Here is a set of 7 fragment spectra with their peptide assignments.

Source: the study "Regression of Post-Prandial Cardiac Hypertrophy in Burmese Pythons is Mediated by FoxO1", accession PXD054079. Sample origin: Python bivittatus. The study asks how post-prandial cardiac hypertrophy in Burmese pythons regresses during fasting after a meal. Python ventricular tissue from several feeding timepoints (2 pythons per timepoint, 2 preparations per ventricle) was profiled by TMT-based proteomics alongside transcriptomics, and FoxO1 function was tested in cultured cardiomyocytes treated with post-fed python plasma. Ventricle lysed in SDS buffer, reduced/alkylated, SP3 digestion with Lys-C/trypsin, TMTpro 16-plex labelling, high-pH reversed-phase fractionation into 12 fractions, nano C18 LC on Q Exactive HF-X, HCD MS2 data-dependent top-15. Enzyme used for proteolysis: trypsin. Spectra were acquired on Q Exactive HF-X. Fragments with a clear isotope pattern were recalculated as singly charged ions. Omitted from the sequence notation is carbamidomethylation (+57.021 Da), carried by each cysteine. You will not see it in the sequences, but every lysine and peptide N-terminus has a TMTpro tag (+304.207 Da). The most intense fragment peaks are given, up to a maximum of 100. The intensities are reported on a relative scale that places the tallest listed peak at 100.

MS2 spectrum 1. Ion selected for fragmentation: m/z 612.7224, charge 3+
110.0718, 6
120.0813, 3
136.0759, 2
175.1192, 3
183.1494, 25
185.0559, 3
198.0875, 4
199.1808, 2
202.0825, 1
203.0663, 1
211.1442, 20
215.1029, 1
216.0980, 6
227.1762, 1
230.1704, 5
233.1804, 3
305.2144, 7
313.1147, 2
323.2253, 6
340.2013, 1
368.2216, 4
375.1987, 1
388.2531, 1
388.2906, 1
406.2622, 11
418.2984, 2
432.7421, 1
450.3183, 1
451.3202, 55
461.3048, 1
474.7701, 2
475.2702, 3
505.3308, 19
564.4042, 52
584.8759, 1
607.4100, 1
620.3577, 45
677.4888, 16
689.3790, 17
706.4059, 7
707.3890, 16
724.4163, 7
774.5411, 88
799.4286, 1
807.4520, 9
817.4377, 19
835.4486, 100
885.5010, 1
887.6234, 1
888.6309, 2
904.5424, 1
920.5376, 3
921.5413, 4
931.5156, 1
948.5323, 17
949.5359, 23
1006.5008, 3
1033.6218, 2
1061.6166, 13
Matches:
1. TVDSQLLPLIK as its M+1 isotope 99%
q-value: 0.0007 | Protein's organism: Python bivittatus | Observed mass: 1835.145 Da (M+1 peak) | Order not fixed by the main ion series: none
Ion assignments: 835.4486 (b5), 774.5411 (y4), 451.3202 (y1), 564.4042 (y2), 620.3577 (b3), 183.1494 (int LP-CO), 949.5359 (b6 13C), 211.1442 (int LP), 505.3308 (b2), 817.4377 (b5-H2O), 948.5323 (b6), 689.3790 (b4-H2O), 677.4888 (y3), 707.3890 (b4), 1061.6166 (b7), 406.2622 (b1), 807.4520 (a5), 305.2144 (tag ion), 216.0980 (int SQ), 198.0875 (int SQ-H2O), 921.5413 (a6 13C), 185.0559 (int DS-H2O), 920.5376 (a6), 1033.6218 (a7), 888.6309 (y5 13C), 199.1808 (int LL-CO), 887.6234 (y5), 215.1029 (int VD), 203.0663 (int DS), 227.1762 (int LL)

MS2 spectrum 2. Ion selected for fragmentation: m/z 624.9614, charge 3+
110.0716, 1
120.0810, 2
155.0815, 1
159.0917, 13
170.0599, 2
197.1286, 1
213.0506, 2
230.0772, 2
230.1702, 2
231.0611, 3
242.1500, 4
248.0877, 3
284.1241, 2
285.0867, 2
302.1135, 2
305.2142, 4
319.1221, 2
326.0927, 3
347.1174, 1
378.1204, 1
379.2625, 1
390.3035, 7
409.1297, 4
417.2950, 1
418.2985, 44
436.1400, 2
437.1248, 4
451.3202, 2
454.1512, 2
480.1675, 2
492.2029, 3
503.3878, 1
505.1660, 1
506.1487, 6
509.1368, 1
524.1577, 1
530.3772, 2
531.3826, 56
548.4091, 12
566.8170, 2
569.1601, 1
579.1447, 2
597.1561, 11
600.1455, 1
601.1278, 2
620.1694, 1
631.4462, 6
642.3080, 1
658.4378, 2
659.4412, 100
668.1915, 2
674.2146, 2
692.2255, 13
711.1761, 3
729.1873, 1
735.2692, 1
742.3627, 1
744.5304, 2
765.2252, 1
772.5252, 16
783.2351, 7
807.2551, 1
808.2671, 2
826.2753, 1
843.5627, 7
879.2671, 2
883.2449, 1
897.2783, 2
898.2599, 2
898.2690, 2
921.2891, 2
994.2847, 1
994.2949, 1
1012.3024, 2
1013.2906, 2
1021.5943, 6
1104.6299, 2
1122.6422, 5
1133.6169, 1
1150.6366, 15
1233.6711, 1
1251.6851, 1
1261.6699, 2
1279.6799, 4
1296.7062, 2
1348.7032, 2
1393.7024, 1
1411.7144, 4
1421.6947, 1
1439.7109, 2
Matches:
1. ILQLAPGEECWDN, carrying an aluminium ion in place of three protons (+23.958 Da) at an undetermined site 90%
Protein's organism: Python bivittatus | Observed mass: 1871.862 Da
Ion assignments: 659.4412 (b3), 531.3826 (b2), 418.2985 (b1), 772.5252 (b4), 1150.6366 (b8), 159.0917 (imm. W), 597.1561 (int PGE[Cation:Al]EC), 783.2351 (int PGE[Cation:Al]ECW), 390.3035 (a1), 843.5627 (b5), 631.4462 (a3), 1122.6422 (a8), 242.1500 (int LQ), 305.2142 (tag ion), 437.1248 (int PGE[Cation:Al]E), 1279.6799 (b9), 1411.7144 (a10), 248.0877 (y2), 231.0611 (y2-NH3), 744.5304 (a4), 302.1135 (int WD), 1439.7109 (b10), 1012.3024 (y8-H2O), 319.1221 (int CW-CO), 230.0772 (y2-H2O), 1013.2906 (y8-NH3), 1261.6699 (b9-H2O), 1251.6851 (a9), 503.3878 (a2), 347.1174 (int CW), 1133.6169 (b8-NH3), 1421.6947 (b10-H2O), 155.0815 (int PG)

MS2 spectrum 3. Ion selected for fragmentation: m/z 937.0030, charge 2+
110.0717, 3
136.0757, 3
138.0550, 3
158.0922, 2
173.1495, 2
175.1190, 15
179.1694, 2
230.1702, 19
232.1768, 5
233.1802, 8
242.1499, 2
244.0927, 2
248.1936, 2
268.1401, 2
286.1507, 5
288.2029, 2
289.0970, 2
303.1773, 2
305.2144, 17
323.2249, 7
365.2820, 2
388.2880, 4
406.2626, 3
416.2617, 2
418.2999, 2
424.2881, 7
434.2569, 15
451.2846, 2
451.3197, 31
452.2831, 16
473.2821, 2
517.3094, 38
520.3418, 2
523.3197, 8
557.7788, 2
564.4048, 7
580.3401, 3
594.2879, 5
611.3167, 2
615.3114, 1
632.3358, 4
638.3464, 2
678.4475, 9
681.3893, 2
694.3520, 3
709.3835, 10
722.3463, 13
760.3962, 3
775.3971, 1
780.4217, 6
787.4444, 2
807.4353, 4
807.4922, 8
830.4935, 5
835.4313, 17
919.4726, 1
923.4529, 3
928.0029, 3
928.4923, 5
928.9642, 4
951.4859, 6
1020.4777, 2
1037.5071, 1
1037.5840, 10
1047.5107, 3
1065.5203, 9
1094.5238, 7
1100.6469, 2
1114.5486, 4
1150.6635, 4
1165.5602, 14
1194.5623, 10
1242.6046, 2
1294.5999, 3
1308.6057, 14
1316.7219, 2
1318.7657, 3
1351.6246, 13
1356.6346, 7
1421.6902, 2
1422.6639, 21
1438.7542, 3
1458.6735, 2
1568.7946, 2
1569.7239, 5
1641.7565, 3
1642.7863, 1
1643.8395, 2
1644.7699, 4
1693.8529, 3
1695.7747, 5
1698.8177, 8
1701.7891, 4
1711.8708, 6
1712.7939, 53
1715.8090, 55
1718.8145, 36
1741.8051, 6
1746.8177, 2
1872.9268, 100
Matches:
1. ECQLTEENIK as its M+1 isotope 99%
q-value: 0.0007 | Protein's organism: Python bivittatus | Observed mass: 1871.991 Da (M+1 peak) | Order not fixed by the main ion series: T5-E6
Ion assignments: 451.3197 (y1), 305.2144 (tag ion), 835.4313 (b4), 434.2569 (b1), 1308.6057 (b8), 722.3463 (b3), 1037.5840 (y6), 1194.5623 (b7), 678.4475 (y3), 1065.5203 (b6), 807.4922 (y4), 564.4048 (y2), 594.2879 (b2), 807.4353 (a4), 1150.6635 (y7), 1438.7542 (y9), 406.2626 (a1), 694.3520 (a3), 1047.5107 (b6-H2O), 1421.6902 (b9)

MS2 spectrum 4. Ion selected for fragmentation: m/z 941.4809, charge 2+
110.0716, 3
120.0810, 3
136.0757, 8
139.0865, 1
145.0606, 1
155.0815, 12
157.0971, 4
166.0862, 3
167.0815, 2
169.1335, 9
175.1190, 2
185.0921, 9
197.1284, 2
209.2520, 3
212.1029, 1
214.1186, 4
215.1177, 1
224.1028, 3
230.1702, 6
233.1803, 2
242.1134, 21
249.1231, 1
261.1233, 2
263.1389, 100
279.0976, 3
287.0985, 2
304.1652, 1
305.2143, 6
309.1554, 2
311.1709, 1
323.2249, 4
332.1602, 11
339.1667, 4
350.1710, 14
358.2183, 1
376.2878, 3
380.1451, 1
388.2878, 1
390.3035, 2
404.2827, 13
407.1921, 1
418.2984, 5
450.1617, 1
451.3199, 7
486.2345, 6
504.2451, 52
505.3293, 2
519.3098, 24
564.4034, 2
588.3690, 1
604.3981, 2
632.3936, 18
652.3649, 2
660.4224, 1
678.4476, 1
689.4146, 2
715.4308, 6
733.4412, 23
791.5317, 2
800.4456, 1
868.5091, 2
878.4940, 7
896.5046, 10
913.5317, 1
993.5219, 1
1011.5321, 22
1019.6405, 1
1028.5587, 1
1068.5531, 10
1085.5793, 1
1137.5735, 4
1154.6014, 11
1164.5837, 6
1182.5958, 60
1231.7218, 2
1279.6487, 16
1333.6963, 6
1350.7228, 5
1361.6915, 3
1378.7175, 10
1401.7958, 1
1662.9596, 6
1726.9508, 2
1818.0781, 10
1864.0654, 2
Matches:
1. VDITYDGNPVPGSPF 99%
Precursor error: -0.4 ppm | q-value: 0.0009 | Protein's organism: Python bivittatus | Observed mass: 1880.947 Da | Order not fixed by the main ion series: none
Ion assignments: 263.1389 (y2), 1182.5958 (b8), 504.2451 (y5), 519.3098 (b2), 733.4412 (b4), 1011.5321 (b6), 242.1134 (int PGS), 632.3936 (b3), 1279.6487 (b9), 350.1710 (y3), 404.2827 (b1), 155.0815 (int PG), 332.1602 (y3-H2O), 1154.6014 (a8), 1378.7175 (b10), 896.5046 (b5), 1068.5531 (b7), 169.1335 (int PV-CO), 185.0921 (int SP), 136.0757 (imm. Y), 878.4940 (b5-H2O), 715.4308 (b4-H2O), 486.2345 (y5-H2O), 305.2143 (tag ion), 1164.5837 (b8-H2O), 1350.7228 (a10), 339.1667 (int PGSP), 157.0971 (int SP-CO), 120.0810 (imm. F), 376.2878 (a1), 1361.6915 (b10-NH3), 166.0862 (y1), 224.1028 (int PGS-H2O), 279.0976 (int YD), 197.1284 (int PV), 167.0815 (int SP-H2O), 604.3981 (a3), 868.5091 (a5), 287.0985 (int DGN), 380.1451 (int TYD), 450.1617 (int YDGN), 407.1921 (y4), 311.1709 (int NPV), 145.0606 (int GS), 212.1029 (int NP), 993.5219 (b6-H2O)

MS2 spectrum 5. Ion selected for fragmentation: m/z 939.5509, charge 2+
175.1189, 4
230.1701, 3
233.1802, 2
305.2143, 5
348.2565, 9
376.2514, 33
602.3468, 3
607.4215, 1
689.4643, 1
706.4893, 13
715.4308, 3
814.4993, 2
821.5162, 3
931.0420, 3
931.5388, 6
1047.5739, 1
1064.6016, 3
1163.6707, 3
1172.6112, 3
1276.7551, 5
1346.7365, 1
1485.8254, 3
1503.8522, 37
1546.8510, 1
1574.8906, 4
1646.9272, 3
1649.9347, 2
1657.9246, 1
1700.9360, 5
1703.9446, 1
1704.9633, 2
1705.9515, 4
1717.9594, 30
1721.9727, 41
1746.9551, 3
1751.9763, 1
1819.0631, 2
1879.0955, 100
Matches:
1. APELVNEDVKR 99%
Precursor error: +0.3 ppm | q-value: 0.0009 | Protein's organism: Python bivittatus | Observed mass: 1877.087 Da | Order not fixed by the main ion series: P2-E3, N6-E7
Ion assignments: 376.2514 (b1), 706.4893 (y3), 348.2565 (a1), 305.2143 (tag ion), 1276.7551 (y8), 175.1189 (y1), 1172.6112 (b8), 821.5162 (y4), 1064.6016 (y6), 602.3468 (b3), 1485.8254 (y10-NH3), 1163.6707 (y7), 715.4308 (b4), 931.0420 (precursor-NH3^2+), 814.4993 (b5), 1047.5739 (y6-NH3), 607.4215 (y2), 689.4643 (y3-NH3)

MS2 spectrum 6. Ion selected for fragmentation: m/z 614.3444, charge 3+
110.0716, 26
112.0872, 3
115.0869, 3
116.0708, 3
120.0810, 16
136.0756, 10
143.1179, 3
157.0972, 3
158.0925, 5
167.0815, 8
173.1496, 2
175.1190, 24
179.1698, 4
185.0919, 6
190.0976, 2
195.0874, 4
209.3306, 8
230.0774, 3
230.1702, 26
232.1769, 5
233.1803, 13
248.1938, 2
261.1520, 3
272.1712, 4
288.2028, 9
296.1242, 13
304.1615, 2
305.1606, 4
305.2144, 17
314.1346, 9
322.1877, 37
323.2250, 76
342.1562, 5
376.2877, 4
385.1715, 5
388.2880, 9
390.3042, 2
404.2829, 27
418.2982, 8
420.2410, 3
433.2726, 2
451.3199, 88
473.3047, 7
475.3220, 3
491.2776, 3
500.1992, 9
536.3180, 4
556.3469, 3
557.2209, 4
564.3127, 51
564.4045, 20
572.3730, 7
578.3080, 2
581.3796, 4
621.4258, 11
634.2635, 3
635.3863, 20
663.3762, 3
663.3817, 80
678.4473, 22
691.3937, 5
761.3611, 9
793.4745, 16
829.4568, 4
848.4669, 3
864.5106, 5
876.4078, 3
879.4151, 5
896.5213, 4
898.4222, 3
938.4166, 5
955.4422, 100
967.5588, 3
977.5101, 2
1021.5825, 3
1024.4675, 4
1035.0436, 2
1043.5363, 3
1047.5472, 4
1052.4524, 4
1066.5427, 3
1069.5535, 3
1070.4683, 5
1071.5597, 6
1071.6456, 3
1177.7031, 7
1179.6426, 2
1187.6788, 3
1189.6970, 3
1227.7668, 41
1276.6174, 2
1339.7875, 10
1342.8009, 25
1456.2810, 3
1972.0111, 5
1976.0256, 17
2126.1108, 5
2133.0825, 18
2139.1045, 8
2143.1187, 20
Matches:
1. VCVPSEADGGLK as its M+1 isotope 99%
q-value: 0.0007 | Protein's organism: Python bivittatus | Observed mass: 1840.011 Da (M+1 peak) | Order not fixed by the main ion series: P4-E6
Ion assignments: 451.3199 (y1), 663.3817 (b3), 564.3127 (b2), 404.2829 (b1), 678.4473 (y4), 635.3863 (a3), 564.4045 (y2), 305.2144 (tag ion), 793.4745 (y5), 296.1242 (int PSE-H2O), 621.4258 (y3), 314.1346 (int PSE), 500.1992 (int PSEAD), 385.1715 (int PSEA), 864.5106 (y6), 557.2209 (int PSEADG), 376.2877 (a1), 829.4568 (b5-H2O), 1047.5472 (b7), 536.3180 (a2), 230.0774 (int DGG), 1276.6174 (b10)

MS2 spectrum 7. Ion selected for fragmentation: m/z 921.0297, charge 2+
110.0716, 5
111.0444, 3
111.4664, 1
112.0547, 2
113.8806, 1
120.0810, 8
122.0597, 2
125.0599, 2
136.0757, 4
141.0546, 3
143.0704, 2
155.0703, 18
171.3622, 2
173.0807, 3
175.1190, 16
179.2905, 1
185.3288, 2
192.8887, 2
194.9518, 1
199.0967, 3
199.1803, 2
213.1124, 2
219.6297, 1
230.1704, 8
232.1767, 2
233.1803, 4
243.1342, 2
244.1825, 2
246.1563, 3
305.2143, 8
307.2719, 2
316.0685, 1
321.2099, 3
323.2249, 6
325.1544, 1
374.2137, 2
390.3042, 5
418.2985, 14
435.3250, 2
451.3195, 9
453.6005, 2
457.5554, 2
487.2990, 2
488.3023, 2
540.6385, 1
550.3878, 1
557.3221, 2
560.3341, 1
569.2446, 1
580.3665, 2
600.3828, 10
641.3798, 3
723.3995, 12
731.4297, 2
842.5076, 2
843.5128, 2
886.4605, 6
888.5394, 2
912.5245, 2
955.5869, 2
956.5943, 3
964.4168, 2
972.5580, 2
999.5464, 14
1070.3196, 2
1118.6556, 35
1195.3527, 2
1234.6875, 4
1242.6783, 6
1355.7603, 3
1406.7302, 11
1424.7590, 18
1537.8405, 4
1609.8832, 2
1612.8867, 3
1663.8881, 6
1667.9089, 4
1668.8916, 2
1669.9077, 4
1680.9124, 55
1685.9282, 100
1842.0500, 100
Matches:
1. LW[Trp->Kynurenin]DYLLELLQAR 90%
Precursor error: +1.6 ppm | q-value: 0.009 | Protein's organism: Python bivittatus | Observed mass: 1840.045 Da | Order not fixed by the main ion series: W2-D3, L6-E7
Ion assignments: 1118.6556 (y9), 175.1190 (y1), 418.2985 (b1), 999.5464 (b5), 723.3995 (b3), 1406.7302 (y11-NH3), 600.3828 (y5), 305.2143 (tag ion), 886.4605 (b4), 390.3042 (a1), 136.0757 (imm. Y), 246.1563 (y2), 374.2137 (y3), 955.5869 (y8), 842.5076 (y7), 487.2990 (y4)